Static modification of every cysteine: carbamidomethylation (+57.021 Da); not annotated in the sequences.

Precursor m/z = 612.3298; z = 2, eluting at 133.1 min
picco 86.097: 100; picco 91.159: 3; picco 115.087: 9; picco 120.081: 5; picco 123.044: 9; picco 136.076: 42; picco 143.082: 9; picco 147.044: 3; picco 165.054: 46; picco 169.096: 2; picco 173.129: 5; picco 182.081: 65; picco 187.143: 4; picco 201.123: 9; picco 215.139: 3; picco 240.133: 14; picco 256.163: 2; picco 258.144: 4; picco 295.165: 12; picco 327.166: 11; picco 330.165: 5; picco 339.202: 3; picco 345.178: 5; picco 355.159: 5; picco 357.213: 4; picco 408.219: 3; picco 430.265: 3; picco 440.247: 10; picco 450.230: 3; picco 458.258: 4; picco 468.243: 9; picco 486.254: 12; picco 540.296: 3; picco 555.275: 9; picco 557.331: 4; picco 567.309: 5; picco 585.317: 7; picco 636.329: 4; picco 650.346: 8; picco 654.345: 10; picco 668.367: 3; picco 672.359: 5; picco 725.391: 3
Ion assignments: 182.081 is y1 +Y | 295.165 is y2 +I | 143.082 is b2 +AA | 256.163 is b3 +L | 357.213 is b4 +T | 486.254 is b5 +E | 585.317 is b6 +V | 672.359 is b7 +S | 339.202 is b4-H2O | 468.243 is b5-H2O | 567.309 is b6-H2O | 654.345 is b7-H2O | 115.087 is a2 | 458.258 is a5 | 557.331 is a6 | 173.129 is SL-CO internal | 187.143 is LT-CO internal | 201.123 is SL internal | 215.139 is LT internal | 240.133 is SLG-H2O internal | 258.144 is SLG internal | 330.165 is TEV internal | 345.178 is SLGS internal | 86.097 is imm. L/I | 136.076 is imm. Y
ID: AALTEVSLGSIY (0.99)
Modified residues: none
Matched intensity: 73%
Termini: one end was not made by the enzyme

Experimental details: Proteolysis: trypsin. Which instrument? Q Exactive Plus.